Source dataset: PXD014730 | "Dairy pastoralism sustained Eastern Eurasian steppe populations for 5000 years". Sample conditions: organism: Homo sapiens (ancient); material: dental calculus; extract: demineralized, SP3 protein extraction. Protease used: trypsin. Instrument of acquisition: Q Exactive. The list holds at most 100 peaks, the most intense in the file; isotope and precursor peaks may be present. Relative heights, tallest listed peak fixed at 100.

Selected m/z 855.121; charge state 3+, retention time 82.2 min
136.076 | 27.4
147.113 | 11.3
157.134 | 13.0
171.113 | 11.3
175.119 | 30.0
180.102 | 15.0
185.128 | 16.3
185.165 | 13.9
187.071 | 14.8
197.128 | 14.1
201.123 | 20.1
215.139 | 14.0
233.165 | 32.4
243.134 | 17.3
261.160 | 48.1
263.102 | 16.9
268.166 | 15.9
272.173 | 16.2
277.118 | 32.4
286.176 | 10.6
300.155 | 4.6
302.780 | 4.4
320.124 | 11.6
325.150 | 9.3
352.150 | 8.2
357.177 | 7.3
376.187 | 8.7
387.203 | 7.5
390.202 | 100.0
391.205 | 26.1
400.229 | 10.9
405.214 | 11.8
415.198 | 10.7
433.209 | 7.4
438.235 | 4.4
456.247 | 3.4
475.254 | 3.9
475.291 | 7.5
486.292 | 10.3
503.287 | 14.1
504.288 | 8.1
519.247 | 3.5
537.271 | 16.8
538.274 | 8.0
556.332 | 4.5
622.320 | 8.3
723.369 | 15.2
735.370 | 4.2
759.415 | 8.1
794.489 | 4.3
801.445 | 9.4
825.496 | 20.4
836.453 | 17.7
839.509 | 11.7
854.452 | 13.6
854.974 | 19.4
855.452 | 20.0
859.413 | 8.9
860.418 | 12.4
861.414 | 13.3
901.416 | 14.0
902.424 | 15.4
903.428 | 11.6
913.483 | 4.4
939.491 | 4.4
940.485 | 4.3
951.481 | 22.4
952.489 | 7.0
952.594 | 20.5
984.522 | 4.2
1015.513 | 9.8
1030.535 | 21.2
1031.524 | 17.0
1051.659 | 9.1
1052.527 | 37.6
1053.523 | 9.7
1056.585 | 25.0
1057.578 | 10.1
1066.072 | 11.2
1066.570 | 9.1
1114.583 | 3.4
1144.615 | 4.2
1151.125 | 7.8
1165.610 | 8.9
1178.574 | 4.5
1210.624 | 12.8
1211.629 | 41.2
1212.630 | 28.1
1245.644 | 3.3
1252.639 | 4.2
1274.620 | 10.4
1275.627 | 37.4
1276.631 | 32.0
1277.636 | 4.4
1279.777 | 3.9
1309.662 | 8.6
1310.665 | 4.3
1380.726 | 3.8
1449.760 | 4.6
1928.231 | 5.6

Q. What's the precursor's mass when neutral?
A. That works out to 2562.341 Da: (m/z − 1.00728) × 3.

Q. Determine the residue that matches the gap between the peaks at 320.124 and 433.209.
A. Gap of 113.085 observed, consistent with residue mass 113.084 for leucine or isoleucine (L/I).

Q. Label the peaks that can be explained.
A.
ion	m/z
y1	147.113
b2	263.102
internal TPT	300.155
b3	320.124
internal DGLA	357.177
a4	405.214
b4-H2O	415.198
b4	433.209
internal PTGSL	456.247
y4	475.254
y5	622.320
y6	723.369
b7	759.415
y7	836.453
y8	951.481
y8 13C	952.489
y9	1052.527
y9 13C	1053.523
b10	1056.585
y20++	1066.072
y20++ 13C	1066.570
y22++	1151.125
y10	1165.610
y11	1252.639
y12	1309.662
y12 13C	1310.665
b14-H2O	1380.726

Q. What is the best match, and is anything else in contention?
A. FDGLAVRVPTPTGSLTDLTFQAEK, firm

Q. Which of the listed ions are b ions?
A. b2, b3, b4, b7 and b10.

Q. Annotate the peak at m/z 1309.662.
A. The signal at m/z 1309.662 is annotated y12: the last 12 residues (GSLTDLTFQAEK), charge 1+.